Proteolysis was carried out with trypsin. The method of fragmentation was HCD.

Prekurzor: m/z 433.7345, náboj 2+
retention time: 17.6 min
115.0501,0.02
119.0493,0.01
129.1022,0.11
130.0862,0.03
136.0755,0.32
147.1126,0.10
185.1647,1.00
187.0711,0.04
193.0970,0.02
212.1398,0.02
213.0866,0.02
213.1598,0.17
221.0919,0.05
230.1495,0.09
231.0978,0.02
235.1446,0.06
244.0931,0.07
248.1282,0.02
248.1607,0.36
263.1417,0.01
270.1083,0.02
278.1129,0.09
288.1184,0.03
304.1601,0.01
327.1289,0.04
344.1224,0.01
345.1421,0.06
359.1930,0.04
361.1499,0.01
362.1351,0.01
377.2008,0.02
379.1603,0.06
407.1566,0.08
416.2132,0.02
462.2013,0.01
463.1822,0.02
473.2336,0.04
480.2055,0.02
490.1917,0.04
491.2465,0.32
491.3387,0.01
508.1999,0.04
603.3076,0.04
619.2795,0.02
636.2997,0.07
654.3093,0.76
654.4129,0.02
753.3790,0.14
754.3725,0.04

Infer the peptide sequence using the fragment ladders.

The precursor's neutral mass is 865.454 Da, given m/z 433.7345 and charge 2+.

The y series goes from the C-terminus, and its starting value is water plus a proton (19.018):
y1 147.1126: +128.0948 = K
y2 248.1607: +101.0481 = T
y3 377.2008: +129.0401 = E
y 491.2465: +114.0457 = perhaps N, or G + G
y 654.3093: +163.0628 = Y
y 753.3790: +99.0697 = V
Spacing between the final y ion and MH+: 113.08 = L/I

These steps get as far as LVY<114.0457>ETK, leaving the gaps open. Read L as L or I.

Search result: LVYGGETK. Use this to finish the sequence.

114.0457 Da is GG, whose residues add up to 114.043.
Peptide mass: 865.455 Da (calculated).

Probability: 99%
Ion assignments:
| m/z | ion |
|---|---|
| 185.1647 | a(2) |
| 654.3093 | y(6) |
| 248.1607 | y(2) |
| 136.0755 | imm. Y |
| 491.2465 | y(5) |
| 213.1598 | b(2) |
| 753.3790 | y(7) |
| 129.1022 | y(1)-18 |
| 147.1126 | y(1) |
| 278.1129 | internal-YGG |
| 230.1495 | y(2)-18 |
| 407.1566 | internal-YGGE |
| 636.2997 | y(6)-18 |
| 244.0931 | internal-GGE |
| 345.1421 | internal-GGET |
| 221.0919 | internal-YG |
| 187.0711 | internal-GE |
| 359.1930 | y(3)-18 |
| 473.2336 | y(5)-18 |
| 130.0862 | y(1)-17 |
| 288.1184 | internal-GET |
| 377.2008 | y(3) |
| 231.0978 | internal-ET |
| 115.0501 | internal-GG |
| 270.1083 | internal-GET-18 |
| 213.0866 | internal-ET-18 |
| 193.0970 | internal-YG-28 |
| 416.2132 | y(4)-18 |